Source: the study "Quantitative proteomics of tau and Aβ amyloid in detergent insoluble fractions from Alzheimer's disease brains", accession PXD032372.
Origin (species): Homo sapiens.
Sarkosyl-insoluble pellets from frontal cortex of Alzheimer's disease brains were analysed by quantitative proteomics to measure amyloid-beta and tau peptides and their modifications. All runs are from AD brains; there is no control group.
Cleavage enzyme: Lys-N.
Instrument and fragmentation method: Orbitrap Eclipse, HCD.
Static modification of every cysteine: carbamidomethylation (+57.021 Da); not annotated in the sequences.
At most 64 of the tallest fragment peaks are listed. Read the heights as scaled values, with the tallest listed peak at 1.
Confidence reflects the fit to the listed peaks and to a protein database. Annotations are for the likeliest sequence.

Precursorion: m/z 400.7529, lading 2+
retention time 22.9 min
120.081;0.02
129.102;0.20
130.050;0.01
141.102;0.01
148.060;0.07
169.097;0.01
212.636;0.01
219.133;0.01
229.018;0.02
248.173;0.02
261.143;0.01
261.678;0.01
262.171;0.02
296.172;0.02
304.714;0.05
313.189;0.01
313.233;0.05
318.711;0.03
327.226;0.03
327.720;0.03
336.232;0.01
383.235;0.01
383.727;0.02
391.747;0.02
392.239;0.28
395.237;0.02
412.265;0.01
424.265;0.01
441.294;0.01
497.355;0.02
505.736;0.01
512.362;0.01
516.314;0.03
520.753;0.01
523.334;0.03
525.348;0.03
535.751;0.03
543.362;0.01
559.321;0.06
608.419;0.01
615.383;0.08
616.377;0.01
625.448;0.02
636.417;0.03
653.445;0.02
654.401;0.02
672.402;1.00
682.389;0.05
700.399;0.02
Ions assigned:
130.05: y1-H2O
148.06: y1
169.10: b2-NH3
212.64: b4-NH3++
261.14: y2
261.68: b5-H2O++
262.17: b5-NH3++
318.71: b6-NH3++
327.23: b6++
391.75: precursor-H2O++
392.24: precursor-NH3++
412.27: GVRV internal
424.27: b4-NH3
441.29: b4
516.31: y4
523.33: b5-NH3
615.38: y5
625.45: a6
636.42: b6-NH3
653.45: b6
672.40: y6
Sequences that fit:
1. KGVRVLE 99%
Modifications: none; Error: -0.4 ppm; Backbone bonds with an ion: 6 of 6; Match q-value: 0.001; Protein match: Actin-related protein 2 (ACTR2, P61160); Species: Homo sapiens; Order taken from the database: none